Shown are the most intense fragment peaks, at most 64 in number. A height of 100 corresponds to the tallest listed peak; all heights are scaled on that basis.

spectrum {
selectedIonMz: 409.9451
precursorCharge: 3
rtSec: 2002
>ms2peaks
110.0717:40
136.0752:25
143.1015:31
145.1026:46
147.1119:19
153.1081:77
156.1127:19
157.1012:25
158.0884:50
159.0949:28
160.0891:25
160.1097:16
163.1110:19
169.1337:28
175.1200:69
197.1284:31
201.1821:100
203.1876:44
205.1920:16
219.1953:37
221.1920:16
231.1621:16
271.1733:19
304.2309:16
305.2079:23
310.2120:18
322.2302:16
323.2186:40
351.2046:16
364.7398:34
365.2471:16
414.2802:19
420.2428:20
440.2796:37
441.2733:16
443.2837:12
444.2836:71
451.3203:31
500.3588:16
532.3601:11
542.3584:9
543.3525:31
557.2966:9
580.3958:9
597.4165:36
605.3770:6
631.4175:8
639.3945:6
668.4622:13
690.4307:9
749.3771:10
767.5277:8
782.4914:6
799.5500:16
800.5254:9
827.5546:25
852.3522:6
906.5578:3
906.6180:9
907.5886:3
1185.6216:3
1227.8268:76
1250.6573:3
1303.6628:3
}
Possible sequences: {"(+304.21)-RVAPVLIR": "98%"}
Formula: C49[13C]7H102N17[15N]O12 | Theoretical neutral mass: 1226.8130 Da | Precursor error: +0.4 ppm | Bonds covered: 6 of 7 | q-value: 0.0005 | Observed mass: 1226.813 Da
Explained peaks:
y1	175.12
b1++	231.16
y2-NH3	271.17
b4++	364.74
b5++	414.28
y4	500.36
b2-NH3	543.35
y5-NH3	580.40
y5	597.42
b3	631.42
y6	668.46
y7	767.53
a5	799.55
b5	827.55
precursor	1227.83

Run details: organism=Homo sapiens. Conditions of this sample: strain: Calu-3; material: cells. The protease here was trypsin. MS/MS acquired on TripleTOF 5600.